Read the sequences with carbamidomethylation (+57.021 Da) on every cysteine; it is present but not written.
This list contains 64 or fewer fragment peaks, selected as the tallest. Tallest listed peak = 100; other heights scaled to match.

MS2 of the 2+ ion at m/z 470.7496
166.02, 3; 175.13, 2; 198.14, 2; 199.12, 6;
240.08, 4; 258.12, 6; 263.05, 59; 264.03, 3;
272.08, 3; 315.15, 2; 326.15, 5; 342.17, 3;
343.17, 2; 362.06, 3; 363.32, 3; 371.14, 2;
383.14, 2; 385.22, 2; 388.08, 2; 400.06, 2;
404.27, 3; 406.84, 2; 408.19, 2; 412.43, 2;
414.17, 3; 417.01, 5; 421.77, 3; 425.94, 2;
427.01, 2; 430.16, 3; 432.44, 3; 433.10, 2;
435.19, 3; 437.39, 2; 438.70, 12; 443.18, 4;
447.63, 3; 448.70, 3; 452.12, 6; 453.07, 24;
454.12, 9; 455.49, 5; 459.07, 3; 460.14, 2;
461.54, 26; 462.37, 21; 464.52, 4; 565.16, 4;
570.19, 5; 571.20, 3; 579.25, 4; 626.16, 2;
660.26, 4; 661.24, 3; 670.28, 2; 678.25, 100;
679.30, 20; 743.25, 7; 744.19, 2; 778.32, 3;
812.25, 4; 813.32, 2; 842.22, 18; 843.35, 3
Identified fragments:
mz,ion
166.02,y1 +M[Oxidation]
263.05,y2 +P
362.06,y3 +V
433.10,y4 +A
570.19,y5 +H
812.25,y7 +LE
371.14,b3 +KLE
579.25,b5 +HA
678.25,b6 +V
660.26,b6-H2O
461.54,precursor-H2O++
679.30,b6 isotope
813.32,y7 isotope
Potential peptides:
* KLEHAVPM[Oxidation] [very high, 98%]
Modified residues: oxidation on M8
Chemical formula: C41H69N11O12S
Calculated monoisotopic mass: 939.4848 Da
Intensity explained: 51%
Bonds covered: 6 of 7
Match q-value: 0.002
Protein match: KHG/KDPG aldolase (eda, P0A957)
Species: Escherichia coli
Measured neutral mass: 939.485 Da
Specificity: one end was not made by the enzyme
Order taken from the database: L2-E3

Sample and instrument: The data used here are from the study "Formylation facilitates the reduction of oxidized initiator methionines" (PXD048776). The sample was prepared from Escherichia coli. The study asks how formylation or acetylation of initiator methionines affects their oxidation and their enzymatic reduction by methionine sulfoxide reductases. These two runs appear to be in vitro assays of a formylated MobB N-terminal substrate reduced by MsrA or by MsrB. Proteins were cut into peptides with trypsin. These are CID spectra. Fragments were measured at unit resolution, so match them within 0.5 m/z.